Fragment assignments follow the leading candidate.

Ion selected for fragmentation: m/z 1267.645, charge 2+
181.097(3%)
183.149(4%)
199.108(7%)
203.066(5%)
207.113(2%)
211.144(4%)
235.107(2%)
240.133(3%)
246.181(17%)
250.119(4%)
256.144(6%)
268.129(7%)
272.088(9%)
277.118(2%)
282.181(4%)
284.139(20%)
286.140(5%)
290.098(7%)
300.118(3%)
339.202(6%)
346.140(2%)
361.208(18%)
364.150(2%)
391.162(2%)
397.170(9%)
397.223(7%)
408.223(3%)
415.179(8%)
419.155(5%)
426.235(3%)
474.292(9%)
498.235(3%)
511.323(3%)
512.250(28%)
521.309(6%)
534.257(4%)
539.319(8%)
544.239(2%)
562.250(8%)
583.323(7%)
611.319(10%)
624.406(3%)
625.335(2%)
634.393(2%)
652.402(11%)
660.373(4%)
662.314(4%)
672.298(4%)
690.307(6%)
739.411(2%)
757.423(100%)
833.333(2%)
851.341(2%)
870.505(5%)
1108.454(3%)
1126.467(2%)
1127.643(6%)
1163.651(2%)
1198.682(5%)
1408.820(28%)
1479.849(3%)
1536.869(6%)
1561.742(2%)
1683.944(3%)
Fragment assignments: y2+ +VK = 246.181, y3+ +D = 361.208, y4+ +I = 474.292, y5+ +W = 660.373, y6+ +P = 757.423, y7+ +I = 870.505, y10+ +GSL = 1127.643, y11+ +A = 1198.682, y13+ +PL = 1408.820, y14+ +A = 1479.849, y15+ +G = 1536.869, y16+ +F = 1683.944, b2+ +SD = 203.066, b3+ +S = 290.098, b8+ = 851.341, b11+ +FGA = 1126.467, y6-H2O+ = 739.411, b3-H2O+ = 272.088, b4-H2O+ = 419.155, b8-H2O+ = 833.333, b11-H2O+ = 1108.454, internal PT-H2O = 181.097, internal PL-CO = 183.149, internal PT = 199.108, internal SF-CO = 207.113, internal PL = 211.144, internal SF = 235.107, internal PW-CO = 256.144, internal PTS-H2O = 268.129, internal EF = 277.118, internal APL = 282.181, internal PW = 284.139, internal PTS = 286.140, internal GAPL = 339.202, internal SEF-H2O = 346.140, internal SEF = 364.150, internal IPW = 397.223, internal PTSE = 415.179, internal PLAGS = 426.235, internal PWID = 512.250, internal PLAGSL = 539.319, internal PTSEF = 562.250, internal PWIDV = 611.319
Rank 1: SDSFPTSEFGAPLAGSLIPWIDVK (99%)
PTMs: none; Formula: C118H176N26O36; Theoretical neutral mass: 2533.2741 Da; Explained intensity: 82%; Cleavages seen: 14 of 23; Protein's organism: Aliivibrio salmonicida; Observed mass: 2533.275 Da; Order not shown by the fragments: S1-D2, F4-E8, P12-L13, G15-L17, V23-K24

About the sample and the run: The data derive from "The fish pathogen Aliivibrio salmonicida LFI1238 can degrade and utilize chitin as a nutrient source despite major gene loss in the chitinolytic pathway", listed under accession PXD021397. The biological material was derived from Aliivibrio salmonicida LFI1238. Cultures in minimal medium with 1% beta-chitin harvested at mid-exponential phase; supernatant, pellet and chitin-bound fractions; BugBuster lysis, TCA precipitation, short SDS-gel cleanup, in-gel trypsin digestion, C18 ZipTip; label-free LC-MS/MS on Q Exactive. Sample conditions: strain: LFI1238; medium: minimal medium with 1% beta-chitin as sole carbon source; time: mid-exponential phase. Digestion enzyme: trypsin. Mass spectrometer: Q Exactive. Fragmentation method: HCD.